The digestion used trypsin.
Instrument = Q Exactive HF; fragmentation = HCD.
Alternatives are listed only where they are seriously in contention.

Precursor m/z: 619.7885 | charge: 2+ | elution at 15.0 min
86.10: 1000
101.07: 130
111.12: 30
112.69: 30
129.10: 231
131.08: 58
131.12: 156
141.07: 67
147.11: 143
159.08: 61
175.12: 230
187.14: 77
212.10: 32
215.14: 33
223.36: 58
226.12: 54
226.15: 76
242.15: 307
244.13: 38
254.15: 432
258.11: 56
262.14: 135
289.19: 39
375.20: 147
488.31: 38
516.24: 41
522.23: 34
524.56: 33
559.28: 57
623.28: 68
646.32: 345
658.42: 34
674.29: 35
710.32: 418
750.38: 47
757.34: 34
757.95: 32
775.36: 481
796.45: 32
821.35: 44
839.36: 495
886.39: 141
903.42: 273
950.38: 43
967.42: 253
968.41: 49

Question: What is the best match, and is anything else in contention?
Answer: GTLQESTM(+15.99)AER
Reliability: very strong, 99%
Lower-ranked matches: none in contention

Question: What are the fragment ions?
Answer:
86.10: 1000 imm L/I
101.07: 130 imm Q
111.12: 30 n/a
112.69: 30 n/a
129.10: 231 n/a
131.08: 58 a2+
131.12: 156 n/a
141.07: 67 b2-H2O+
147.11: 143 n/a
159.08: 61 b2+
175.12: 230 y1+
187.14: 77 internal-TL-CO
212.10: 32 n/a
215.14: 33 internal-TL
223.36: 58 n/a
226.12: 54 n/a
226.15: 76 n/a
242.15: 307 internal-LQ
244.13: 38 n/a
254.15: 432 b3-H2O+
258.11: 56 internal-QE
262.14: 135 n/a
289.19: 39 n/a
375.20: 147 y3+
488.31: 38 n/a
516.24: 41 n/a
522.23: 34 y4+
524.56: 33 n/a
559.28: 57 y5-CH4SO+
623.28: 68 y5+
646.32: 345 y6-CH4SO+
658.42: 34 n/a
674.29: 35 n/a
710.32: 418 y6+
750.38: 47 n/a
757.34: 34 n/a
757.95: 32 n/a
775.36: 481 y7-CH4SO+
796.45: 32 n/a
821.35: 44 y7-H2O+
839.36: 495 y7+
886.39: 141 n/a
903.42: 273 y8-CH4SO+
950.38: 43 y8-NH3+
967.42: 253 y8+
968.41: 49 n/a

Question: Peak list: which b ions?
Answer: b2.

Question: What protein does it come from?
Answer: Ribosome maturation protein SDO1/SBDS N-terminal domain-containing protein (SMACR_04847, A5AC82), residues 89 to 99.